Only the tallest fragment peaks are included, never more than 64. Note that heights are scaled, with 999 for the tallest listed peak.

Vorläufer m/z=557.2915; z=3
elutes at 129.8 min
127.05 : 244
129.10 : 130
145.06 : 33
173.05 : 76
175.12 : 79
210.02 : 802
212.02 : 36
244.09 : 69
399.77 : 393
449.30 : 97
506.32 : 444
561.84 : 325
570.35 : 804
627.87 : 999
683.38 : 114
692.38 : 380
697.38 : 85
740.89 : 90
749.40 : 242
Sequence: GDNEDQNVGIALLRR
Assignment confidence: high
Theoretical neutral mass: 1668.8543 Da
Matched intensity: 76%
Protein: Chaperonin GroEL (groEL, Q88N55)
Position in protein: 431-445
Species: Pseudomonas putida
Order not shown by the fragments: G1-D2, G9-R14
Marked peaks: [(145.06, "a2"), (173.05, "b2"), (175.12, "y1"), (244.09, "int(NE)"), (399.77, "y7(2+)"), (449.30, "y8(2+)"), (506.32, "y9(2+)"), (561.84, "y10-NH3(2+)"), (570.35, "y10(2+)"), (627.87, "y11(2+)"), (683.38, "y12-H2O(2+)"), (692.38, "y12(2+)"), (740.89, "y13-NH3(2+)"), (749.40, "y13(2+)")]

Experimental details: Organism(s): Pseudomonas putida KT2440. Experimental condition: strain: PaW85 (KT2440 isogenic); material: whole cells; genotype: wild type; medium: M9 glucose + casamino acids; time: mid-log phase. Digest: trypsin. Instrument used: LTQ Orbitrap XL.